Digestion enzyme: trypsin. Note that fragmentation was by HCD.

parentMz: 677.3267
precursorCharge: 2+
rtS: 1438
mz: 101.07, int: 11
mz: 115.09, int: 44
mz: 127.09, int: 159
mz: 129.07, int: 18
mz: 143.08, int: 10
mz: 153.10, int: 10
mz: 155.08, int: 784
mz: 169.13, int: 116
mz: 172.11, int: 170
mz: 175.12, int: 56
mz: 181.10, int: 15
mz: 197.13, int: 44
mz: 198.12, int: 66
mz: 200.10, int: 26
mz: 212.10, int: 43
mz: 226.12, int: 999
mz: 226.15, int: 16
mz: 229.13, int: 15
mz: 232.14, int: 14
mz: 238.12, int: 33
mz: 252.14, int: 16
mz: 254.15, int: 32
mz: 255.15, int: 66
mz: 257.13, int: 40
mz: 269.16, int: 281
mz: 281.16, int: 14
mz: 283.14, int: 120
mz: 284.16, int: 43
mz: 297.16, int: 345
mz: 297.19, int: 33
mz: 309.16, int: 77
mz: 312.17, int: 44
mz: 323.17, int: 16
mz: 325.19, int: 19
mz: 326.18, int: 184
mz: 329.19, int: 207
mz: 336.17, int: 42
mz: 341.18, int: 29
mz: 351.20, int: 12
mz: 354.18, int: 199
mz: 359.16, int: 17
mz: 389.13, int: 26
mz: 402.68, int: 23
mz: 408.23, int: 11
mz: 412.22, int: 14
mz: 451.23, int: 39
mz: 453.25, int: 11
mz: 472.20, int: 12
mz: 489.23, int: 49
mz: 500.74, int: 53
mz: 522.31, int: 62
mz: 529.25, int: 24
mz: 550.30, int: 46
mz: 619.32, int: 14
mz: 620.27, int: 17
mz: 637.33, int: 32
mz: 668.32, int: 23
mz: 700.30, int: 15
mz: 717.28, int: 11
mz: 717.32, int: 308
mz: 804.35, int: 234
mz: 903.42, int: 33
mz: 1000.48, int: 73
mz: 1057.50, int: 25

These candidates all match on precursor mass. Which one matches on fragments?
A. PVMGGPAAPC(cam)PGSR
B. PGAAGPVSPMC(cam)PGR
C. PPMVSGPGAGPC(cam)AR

Pick B, PGAAGPVSPMC(cam)PGR. How many b and y ions match? 2 for A, 20 for B and 1 for C.

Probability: 0.99
Fragment ions: y(1) +R 175.12 | y(2) +G 232.14 | y(3) +P 329.19 | y(4) +C(cam) 489.23 | y(5) +M 620.27 | y(6) +P 717.32 | y(7) +S 804.35 | y(7)^2 402.68 | y(8) +V 903.42 | y(9) +P 1000.48 | y(9)^2 500.74 | y(10) +G 1057.50 | y(10)^2 529.25 | b(2) +PG 155.08 | b(3) +A 226.12 | b(4) +A 297.16 | b(5) +G 354.18 | b(6) +P 451.23 | b(7) +V 550.30 | b(8) +S 637.33 | y(3)-NH3 312.17 | y(4)-NH3 472.20 | y(6)-NH3 700.30 | b(5)-H2O 336.17 | b(8)-H2O 619.32 | a(2) 127.09 | a(3) 198.12 | a(4) 269.16 | a(5) 326.18 | a(7) 522.31 | precursor-H2O^2 668.32 | GA-CO internal 101.07 | AA-CO internal 115.09 | GA internal 129.07 | AA internal 143.08 | PV-CO internal 169.13 | PV internal 197.13 | GAA internal 200.10 | GPV internal 254.15 | GAAG internal 257.13 | PVS internal 284.16 | AGPV internal 325.19 | GPVS internal 341.18 | PMC(cam) internal 389.13